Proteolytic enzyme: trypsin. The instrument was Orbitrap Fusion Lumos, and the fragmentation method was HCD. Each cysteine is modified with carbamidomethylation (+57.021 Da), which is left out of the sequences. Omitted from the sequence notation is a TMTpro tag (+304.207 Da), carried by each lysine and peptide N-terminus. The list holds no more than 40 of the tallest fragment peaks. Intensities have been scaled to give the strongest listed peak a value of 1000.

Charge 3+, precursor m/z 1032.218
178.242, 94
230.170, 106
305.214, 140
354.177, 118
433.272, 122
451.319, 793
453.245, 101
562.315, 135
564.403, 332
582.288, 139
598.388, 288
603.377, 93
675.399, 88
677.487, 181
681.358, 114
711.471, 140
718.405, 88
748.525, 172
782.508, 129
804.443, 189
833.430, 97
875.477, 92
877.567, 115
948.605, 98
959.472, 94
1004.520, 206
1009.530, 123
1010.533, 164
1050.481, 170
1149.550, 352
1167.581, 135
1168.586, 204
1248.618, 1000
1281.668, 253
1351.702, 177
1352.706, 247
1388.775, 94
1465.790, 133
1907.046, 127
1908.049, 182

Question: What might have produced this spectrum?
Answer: NAIDDGCVVPGAGAVEVAM(+15.99)AEALIK
Estimated confidence: very high, 99%

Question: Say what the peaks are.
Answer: b9 = 1248.62 | y1 = 451.32 | b8 = 1149.55 | y2 = 564.40 | y3 = 677.49 | y4 = 748.53 | b7 = 1050.48 | whole tag = 305.21 | PGAGA internal = 354.18 | y5 = 877.57 | PGAGAV internal = 453.25 | y6 = 948.61 | b5 = 833.43 | b3 = 603.38 | b4 = 718.41
Looks chimeric with: QELEAEYLAIFK [z=2] - b2 = 562.32 | y2 = 598.39 | b3 = 675.40 | y3 = 711.47 | y4 = 782.51 | b4 = 804.44 | b5 = 875.48 | b6 = 1004.52 | b7 = 1167.58 | b9 = 1351.70